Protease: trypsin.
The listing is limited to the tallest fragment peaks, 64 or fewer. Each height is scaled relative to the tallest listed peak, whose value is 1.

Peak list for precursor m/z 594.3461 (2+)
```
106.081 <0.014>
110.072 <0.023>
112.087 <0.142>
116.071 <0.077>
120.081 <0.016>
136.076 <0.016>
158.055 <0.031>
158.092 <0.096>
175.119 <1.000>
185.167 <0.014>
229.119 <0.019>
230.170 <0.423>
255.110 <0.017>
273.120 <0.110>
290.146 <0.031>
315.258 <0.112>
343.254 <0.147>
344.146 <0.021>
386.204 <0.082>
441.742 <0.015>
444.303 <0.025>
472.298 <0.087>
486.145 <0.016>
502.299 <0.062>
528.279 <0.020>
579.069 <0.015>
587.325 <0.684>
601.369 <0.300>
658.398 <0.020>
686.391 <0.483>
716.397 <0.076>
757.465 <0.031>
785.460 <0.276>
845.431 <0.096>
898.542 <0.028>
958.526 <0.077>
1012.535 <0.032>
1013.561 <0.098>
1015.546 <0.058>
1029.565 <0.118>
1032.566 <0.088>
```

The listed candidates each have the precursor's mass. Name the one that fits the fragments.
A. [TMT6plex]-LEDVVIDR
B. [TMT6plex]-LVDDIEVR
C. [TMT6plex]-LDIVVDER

Answer: A, [TMT6plex]-LEDVVIDR. b and y ion matches: 13 for A, 5 for B and 4 for C.

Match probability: 99%
Peaks accounted for: Imm-R-NH3 112.087, y1-NH3 158.092, y1 175.119, internal ID 229.119, cleaved tag 230.170, y2-NH3 273.120, y2 290.146, a1 315.258, b1 343.254, internal EDV 344.146, y3-NH3 386.204, a2 444.303, b2 472.298, y4 502.299, b3 587.325, y5 601.369, a4 658.398, b4 686.391, y6 716.397, a5 757.465, b5 785.460, y7 845.431, b6 898.542, b7 1013.561